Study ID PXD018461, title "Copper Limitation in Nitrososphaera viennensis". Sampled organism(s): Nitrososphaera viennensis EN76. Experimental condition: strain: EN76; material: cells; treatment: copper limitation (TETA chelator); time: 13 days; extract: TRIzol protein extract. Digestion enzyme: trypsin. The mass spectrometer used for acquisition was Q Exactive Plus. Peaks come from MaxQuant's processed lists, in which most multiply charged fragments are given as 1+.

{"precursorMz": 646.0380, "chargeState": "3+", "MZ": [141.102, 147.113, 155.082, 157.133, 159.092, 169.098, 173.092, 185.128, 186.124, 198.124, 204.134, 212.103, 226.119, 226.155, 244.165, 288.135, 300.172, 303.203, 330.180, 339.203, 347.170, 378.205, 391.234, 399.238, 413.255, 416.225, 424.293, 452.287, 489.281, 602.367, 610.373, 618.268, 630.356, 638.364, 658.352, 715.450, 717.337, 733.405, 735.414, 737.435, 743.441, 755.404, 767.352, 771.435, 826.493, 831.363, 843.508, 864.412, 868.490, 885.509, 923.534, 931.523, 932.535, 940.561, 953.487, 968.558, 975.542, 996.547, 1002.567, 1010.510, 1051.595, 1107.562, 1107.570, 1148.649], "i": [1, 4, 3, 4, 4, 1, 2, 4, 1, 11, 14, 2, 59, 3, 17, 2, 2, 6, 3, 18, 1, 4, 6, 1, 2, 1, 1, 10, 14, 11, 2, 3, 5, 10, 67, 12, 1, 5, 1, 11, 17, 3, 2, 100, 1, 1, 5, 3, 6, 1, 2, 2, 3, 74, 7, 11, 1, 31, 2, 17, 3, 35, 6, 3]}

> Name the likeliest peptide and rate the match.
#1 ATSRLEIPQPQIIWVGK, almost certain, 99%

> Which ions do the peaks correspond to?
147.113: y(1); 155.082: b(2)-H2O; 159.092: Imm-W; 173.092: b(2); 186.124: y(2)-H2O; 198.124: int(PQ-CO); 204.134: y(2); 226.119: int(PQ); 300.172: int(IW); 303.203: y(3); 339.203: int(IPQ); 399.238: int(RLE); 413.255: int(IIW); 416.225: b(4); 452.287: int(PQII); 489.281: y(4); 602.367: y(5); 630.356: a(6); 638.364: int(PQIIW); 658.352: b(6); 715.450: y(6); 737.435: int(PQIIWV); 743.441: a(7); 771.435: b(7); 843.508: y(7); 868.490: b(8); 923.534: y(8)-NH3; 940.561: y(8); 968.558: p²⁺; 996.547: b(9); 1051.595: y(9)-NH3; 1148.649: y(10)-NH3

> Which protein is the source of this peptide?
Translation initiation factor 2 subunit beta (eIF-2B, A0A060HU69), residues 27 to 43.